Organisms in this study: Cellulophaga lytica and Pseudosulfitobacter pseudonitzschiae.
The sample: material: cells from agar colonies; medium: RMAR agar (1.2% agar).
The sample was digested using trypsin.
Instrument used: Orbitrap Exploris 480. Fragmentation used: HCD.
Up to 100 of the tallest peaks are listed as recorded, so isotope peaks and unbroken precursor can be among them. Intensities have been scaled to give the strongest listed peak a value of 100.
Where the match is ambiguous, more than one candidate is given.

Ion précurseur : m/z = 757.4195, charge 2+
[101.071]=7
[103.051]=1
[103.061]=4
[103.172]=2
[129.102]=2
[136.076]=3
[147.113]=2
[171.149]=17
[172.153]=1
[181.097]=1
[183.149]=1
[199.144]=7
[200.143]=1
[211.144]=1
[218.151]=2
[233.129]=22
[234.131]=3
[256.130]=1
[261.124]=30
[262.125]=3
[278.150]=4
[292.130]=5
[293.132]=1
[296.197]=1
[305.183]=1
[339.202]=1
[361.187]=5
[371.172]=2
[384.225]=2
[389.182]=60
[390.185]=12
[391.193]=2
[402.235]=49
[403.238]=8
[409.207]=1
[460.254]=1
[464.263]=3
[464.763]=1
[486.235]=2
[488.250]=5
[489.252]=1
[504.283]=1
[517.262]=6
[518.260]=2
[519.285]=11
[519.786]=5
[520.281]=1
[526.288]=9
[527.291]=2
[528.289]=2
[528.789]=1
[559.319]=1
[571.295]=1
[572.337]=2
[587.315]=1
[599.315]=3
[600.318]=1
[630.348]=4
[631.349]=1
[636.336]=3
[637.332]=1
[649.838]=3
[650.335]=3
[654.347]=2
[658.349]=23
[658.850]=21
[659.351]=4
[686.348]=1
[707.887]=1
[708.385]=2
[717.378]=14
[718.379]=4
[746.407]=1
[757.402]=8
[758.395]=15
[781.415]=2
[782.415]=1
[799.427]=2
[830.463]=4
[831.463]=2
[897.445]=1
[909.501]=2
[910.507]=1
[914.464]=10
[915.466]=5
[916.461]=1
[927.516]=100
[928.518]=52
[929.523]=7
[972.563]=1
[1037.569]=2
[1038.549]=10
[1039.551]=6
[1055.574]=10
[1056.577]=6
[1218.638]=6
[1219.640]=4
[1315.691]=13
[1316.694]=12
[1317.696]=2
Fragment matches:
* 147.113 = y1 +K
* 218.151 = y2 +A
* 305.183 = y3 +S
* 402.235 = y4 +P
* 517.262 = y5 +D
* 630.348 = y6 +L
* 717.378 = y7 +S
* 830.463 = y8 +I
* 927.516 = y9 +P
* 464.263 = y9 2+
* 1055.574 = y10 +Q
* 528.289 = y10 2+
* 1218.638 = y11 +Y
* 1315.691 = y12 +P
* 658.349 = y12 2+
* 707.887 = y13 2+ +V
* 199.144 = b2 +VV
* 296.197 = b3 +P
* 587.315 = b5 +YQ
* 129.102 = y1-H2O
* 384.225 = y4-H2O
* 909.501 = y9-H2O
* 1037.569 = y10-H2O
* 1038.549 = y10-NH3
* 519.285 = y10-H2O 2+
* 649.838 = y12-NH3 2+
* 171.149 = a2
* 183.149 = int. PI-CO
* 211.144 = int. PI
* 233.129 = int. PY-CO
* 256.130 = int. PSA
* 261.124 = int. PY
* 292.130 = int. YQ
* 339.202 = int. QPI
* 389.182 = int. PYQ
* 486.235 = int. PYQP
* 488.250 = int. VPYQ
* 526.288 = int. PISLD
* 599.315 = int. PYQPI
* 686.348 = int. PYQPIS
* 101.071 = Imm-Q
* 136.076 = Imm-Y
* 172.153 = a2 13C
* 234.131 = int. PY-CO 13C
* 262.125 = int. PY 13C
* 293.132 = int. YQ 13C
* 390.185 = int. PYQ 13C
* 391.193 = int. PYQ 13C2
* 403.238 = y4 13C
* 464.763 = y9 2+ 13C
* 489.252 = int. VPYQ 13C
* 518.260 = y5 13C
* 519.786 = y10-H2O 2+ 13C
* 527.291 = int. PISLD 13C
* 528.789 = y10 2+ 13C
* 600.318 = int. PYQPI 13C
* 631.349 = y6 13C
* 650.335 = y12-NH3 2+ 13C
* 658.850 = y12 2+ 13C
* 659.351 = y12 2+ 13C2
* 708.385 = y13 2+ 13C
* 718.379 = y7 13C
* 831.463 = y8 13C
* 910.507 = y9-H2O 13C
* 928.518 = y9 13C
* 929.523 = y9 13C2
* 1039.551 = y10-NH3 13C
* 1056.577 = y10 13C
* 1219.640 = y11 13C
* 1316.694 = y12 13C
* 1317.696 = y12 13C2
Call: VVPYQPISLDPSAK
Match confidence: high, 99%
Calculated mass: 1512.8188 Da
Mass error: +3.7 ppm
Bond coverage: 13 of 13
Observed mass: 1512.824 Da
Order not fixed by the main ion series: none